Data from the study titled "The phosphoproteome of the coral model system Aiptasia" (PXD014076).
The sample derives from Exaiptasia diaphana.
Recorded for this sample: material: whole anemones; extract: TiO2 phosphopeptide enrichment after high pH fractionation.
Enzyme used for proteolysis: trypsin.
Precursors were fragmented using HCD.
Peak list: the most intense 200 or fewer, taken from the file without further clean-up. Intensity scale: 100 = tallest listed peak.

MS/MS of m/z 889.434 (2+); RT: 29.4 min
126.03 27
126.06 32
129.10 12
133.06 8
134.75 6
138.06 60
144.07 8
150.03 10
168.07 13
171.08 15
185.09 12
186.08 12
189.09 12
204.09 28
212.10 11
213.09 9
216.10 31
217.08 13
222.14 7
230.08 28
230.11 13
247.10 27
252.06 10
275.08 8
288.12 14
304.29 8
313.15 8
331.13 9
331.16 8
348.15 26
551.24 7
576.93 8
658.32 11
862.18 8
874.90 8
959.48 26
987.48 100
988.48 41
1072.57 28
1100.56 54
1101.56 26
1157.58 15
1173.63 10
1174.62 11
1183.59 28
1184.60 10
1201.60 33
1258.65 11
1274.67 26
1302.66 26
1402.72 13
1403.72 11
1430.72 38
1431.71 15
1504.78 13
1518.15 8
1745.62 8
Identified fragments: 133.06 (y1), 189.09 (a2), 212.10 (TQ-H2O internal), 216.10 (TN internal), 217.08 (b2), 230.08 (y2-NH3), 230.11 (TQ internal), 247.10 (y2), 288.12 (b3), 313.15 (TTQ-H2O internal), 331.13 (y3-NH3), 331.16 (TTQ internal), 348.15 (y3), 658.32 (b6), 959.48 (a9), 987.48 (b9), 988.48 (b9 isotope), 1072.57 (a10), 1100.56 (b10), 1101.56 (b10 isotope), 1183.59 (b11-H2O), 1184.60 (b11-H2O isotope), 1201.60 (b11), 1258.65 (y11-H2O), 1274.67 (a12), 1302.66 (b12), 1402.72 (a13), 1403.72 (a13 isotope), 1430.72 (b13), 1431.71 (b13 isotope)
Best candidate: SEAVDRVTELTTQTNN (99%)
Modifications: none
Elemental formula: C71H120N22O31
Monoisotopic mass: 1776.8490 Da
Share of listed intensity explained: 66%
Cleavages seen: 10 of 15